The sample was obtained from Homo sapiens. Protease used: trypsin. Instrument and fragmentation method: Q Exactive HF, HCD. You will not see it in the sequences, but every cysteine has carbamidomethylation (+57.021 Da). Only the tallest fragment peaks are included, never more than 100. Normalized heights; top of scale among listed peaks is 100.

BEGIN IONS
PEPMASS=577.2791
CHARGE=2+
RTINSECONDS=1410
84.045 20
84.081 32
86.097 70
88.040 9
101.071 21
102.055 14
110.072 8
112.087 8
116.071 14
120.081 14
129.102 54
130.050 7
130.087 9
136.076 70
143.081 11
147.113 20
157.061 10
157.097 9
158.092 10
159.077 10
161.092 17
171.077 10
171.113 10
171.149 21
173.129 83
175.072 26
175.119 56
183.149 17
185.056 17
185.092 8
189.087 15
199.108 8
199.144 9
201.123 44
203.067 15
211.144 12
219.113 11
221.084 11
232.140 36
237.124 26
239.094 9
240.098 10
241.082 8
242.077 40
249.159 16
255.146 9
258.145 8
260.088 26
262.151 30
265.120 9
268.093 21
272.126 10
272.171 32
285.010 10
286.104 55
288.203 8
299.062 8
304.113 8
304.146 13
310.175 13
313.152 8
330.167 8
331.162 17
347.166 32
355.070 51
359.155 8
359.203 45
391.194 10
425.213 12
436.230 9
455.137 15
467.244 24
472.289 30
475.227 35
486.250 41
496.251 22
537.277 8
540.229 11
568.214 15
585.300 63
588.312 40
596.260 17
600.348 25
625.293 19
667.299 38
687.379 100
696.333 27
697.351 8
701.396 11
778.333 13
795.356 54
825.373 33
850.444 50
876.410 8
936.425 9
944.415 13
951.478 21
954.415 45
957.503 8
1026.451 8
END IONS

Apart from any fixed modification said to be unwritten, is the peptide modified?
No modification to report.

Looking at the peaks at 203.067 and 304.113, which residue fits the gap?
Observed difference: 101.046. Matching residue: threonine (T). Residue mass: 101.048.

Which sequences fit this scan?
DSTYSQLSPR (99%)

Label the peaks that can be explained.
175.12 -> y1 +R, 272.17 -> y2 +P, 359.20 -> y3 +S, 472.29 -> y4 +L, 600.35 -> y5 +Q, 687.38 -> y6 +S, 850.44 -> y7 +Y, 203.07 -> b2 +DS, 304.11 -> b3 +T, 795.36 -> b7, 158.09 -> y1-17, 255.15 -> y2-17, 467.24 -> y8-18^2, 185.06 -> b2-18, 286.10 -> b3-18, 778.33 -> b7-17, 88.04 -> a1, 175.07 -> a2, 84.05 -> imm Q-17, 86.10 -> imm L/I, 101.07 -> imm Q, 112.09 -> imm R-17, 136.08 -> imm Y